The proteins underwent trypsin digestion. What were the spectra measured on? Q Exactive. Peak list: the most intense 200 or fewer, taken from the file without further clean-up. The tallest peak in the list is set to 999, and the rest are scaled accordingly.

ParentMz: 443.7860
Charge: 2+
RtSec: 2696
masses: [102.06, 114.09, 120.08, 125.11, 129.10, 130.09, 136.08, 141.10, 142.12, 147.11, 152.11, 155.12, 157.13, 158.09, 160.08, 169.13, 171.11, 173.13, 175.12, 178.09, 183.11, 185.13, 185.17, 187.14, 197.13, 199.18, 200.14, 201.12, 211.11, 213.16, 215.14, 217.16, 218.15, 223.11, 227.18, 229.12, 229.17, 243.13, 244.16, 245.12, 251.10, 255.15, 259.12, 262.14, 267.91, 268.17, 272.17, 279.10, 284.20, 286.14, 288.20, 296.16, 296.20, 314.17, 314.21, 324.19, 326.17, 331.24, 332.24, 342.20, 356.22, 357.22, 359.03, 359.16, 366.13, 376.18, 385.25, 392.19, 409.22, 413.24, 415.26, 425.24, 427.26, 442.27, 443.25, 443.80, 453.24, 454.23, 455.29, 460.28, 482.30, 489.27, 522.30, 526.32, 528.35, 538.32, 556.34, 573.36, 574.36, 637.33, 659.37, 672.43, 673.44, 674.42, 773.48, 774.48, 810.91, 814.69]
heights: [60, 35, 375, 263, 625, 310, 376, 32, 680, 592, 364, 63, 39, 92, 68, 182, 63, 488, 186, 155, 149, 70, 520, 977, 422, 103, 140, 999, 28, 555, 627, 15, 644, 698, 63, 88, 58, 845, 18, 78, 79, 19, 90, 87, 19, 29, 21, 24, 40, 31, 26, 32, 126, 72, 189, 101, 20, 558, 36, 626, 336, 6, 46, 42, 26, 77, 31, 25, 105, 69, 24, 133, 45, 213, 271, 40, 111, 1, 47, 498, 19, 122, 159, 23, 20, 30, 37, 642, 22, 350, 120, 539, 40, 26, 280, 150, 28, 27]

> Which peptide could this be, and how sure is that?
LTVIELAK
Assignment confidence: 0.99
Other contenders: n/a

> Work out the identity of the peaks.
immonium E at 102.06 | y1-H2O at 129.10 | y1-NH3 at 130.09 | y1 at 147.11 | int(LA-CO) at 157.13 | int(LA) at 185.13 | int(VI-CO) at 185.17 | a2 at 187.14 | b2-H2O at 197.13 | y2-H2O at 200.14 | y2-NH3 at 201.12 | int(VI) at 213.16 | b2 at 215.14 | y2 at 218.15 | int(IE) at 243.13 | int(ELA-H2O) at 296.16 | b3-H2O at 296.20 | int(ELA) at 314.17 | b3 at 314.21 | int(VIE-H2O) at 324.19 | y3 at 331.24 | y3 13C at 332.24 | int(VIE) at 342.20 | int(IEL) at 356.22 | int(IEL) 13C at 357.22 | int(IELA) at 427.26 | y4-H2O at 442.27 | int(TVIE) at 443.25 | int(VIEL) at 455.29 | y4 at 460.28 | b5-H2O at 538.32 | b5 at 556.34 | y5 at 573.36 | y5 13C at 574.36 | y6 at 672.43 | y6 13C at 673.44 | y7 at 773.48
Likely also present: SYDIFSR [z=2] - y1 at 175.12 | b2 at 251.10 | b3 at 366.13 | y3 at 409.22 | y4 at 522.30 | y5 at 637.33